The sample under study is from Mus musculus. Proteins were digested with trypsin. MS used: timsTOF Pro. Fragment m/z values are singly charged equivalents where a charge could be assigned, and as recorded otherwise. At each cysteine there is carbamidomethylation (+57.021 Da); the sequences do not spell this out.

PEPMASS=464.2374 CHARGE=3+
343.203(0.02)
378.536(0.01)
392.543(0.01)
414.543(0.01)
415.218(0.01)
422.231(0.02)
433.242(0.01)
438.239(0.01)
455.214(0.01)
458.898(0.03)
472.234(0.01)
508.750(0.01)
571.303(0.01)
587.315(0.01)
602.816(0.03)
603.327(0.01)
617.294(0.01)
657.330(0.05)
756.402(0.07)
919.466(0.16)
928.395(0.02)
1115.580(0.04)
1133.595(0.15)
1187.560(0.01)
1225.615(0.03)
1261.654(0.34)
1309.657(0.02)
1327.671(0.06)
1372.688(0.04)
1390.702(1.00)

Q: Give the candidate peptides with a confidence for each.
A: EGAK[hydroxyisobutyryl]YVSHGATGK - strong

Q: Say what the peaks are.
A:
378.536: y(10)^3+
433.242: y(5)
455.214: b(4)-NH3
472.234: b(4)
602.816: y(11)^2+
617.294: b(5)-H2O
657.330: y(7)
756.402: y(8)
919.466: y(9)
1115.580: y(10)-H2O
1133.595: y(10)
1187.560: b(11)
1261.654: y(12)
1390.702: precursor